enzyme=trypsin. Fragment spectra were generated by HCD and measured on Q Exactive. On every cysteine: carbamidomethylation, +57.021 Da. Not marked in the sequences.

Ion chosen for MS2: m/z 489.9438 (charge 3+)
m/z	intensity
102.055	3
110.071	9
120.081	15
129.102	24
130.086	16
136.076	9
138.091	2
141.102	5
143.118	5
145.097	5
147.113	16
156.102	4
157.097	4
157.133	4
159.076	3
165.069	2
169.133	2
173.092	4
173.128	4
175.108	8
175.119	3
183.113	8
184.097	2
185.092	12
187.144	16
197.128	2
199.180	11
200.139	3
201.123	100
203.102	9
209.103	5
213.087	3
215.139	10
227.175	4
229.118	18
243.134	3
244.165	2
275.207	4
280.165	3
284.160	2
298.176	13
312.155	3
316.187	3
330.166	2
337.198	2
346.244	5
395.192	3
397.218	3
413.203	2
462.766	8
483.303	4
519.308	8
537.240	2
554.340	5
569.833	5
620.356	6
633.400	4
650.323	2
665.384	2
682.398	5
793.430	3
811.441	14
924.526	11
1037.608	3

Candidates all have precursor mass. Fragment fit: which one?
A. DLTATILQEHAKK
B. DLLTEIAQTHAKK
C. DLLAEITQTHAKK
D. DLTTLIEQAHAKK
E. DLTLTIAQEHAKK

Answer: D, DLTTLIEQAHAKK.

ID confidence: firm
Annotation: 201.123 (a2), 129.102 (y1-H2O), 229.118 (b2), 130.086 (y1-NH3), 187.144 (internal-LT-CO), 147.113 (y1), 811.441 (y7), 298.176 (internal-LTT-H2O), 185.092 (internal-TT-H2O), 199.180 (internal-LI-CO), 924.526 (y8), 215.139 (internal-LT), 110.071 (immonium H), 203.102 (internal-TT), 175.108 (internal-TT-CO), 462.766 (y8++), 519.308 (y9++), 620.356 (y11++), 209.103 (internal-AH), 569.833 (y10++), 346.244 (y3), 554.340 (y5), 682.398 (y6), 275.207 (y2), 483.303 (y4), 227.175 (internal-LI), 102.055 (immonium E), 397.218 (y7-H2O++), 316.187 (internal-LTT), 200.139 (internal-AK), 1037.608 (y9), 793.430 (y7-H2O), 243.134 (internal-IE), 312.155 (b3-H2O), 330.166 (b3), 413.203 (b4-H2O), 197.128 (internal-LT-H2O), 337.198 (internal-HAK)